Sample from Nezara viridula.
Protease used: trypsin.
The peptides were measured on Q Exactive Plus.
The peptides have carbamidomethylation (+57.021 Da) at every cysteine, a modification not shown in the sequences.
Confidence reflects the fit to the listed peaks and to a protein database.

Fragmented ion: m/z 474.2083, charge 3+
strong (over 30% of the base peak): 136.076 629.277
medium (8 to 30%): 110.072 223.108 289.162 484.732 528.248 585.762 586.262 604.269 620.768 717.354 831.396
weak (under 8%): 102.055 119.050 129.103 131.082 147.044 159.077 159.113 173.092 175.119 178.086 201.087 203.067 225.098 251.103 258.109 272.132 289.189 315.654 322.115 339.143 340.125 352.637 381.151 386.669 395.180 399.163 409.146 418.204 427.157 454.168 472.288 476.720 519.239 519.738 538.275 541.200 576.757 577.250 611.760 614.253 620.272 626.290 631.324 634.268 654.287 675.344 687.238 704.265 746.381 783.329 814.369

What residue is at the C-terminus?
R = arginine.

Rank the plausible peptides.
{"YSDSHNLEGENR": "99%"}

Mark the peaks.
- 136.076: imm. Y
- 629.277: y11^2+
- 831.396: y7
- 604.269: y5
- 223.108: a2
- 717.354: y6
- 484.732: y8^2+
- 110.072: imm. H
- 289.162: y2
- 528.248: y9^2+
- 620.768: y11-NH3^2+
- 586.262: y5-H2O
- 585.762: y10^2+
- 620.272: y11-H2O^2+
- 225.098: SH internal
- 251.103: b2
- 175.119: y1
- 102.055: imm. E
- 577.250: y10-NH3^2+
- 427.157: SDSH internal
- 814.369: y7-NH3
- 454.168: DSHN internal
- 519.738: y9-NH3^2+
- 704.265: b6
- 687.238: b6-NH3
- 322.115: DSH-H2O internal
- 340.125: DSH internal
- 352.637: b6^2+
- 339.143: SHN internal
- 519.239: y9-H2O^2+
- 418.204: y3
- 272.132: y2-NH3
- 203.067: SD internal
- 576.757: y10-H2O^2+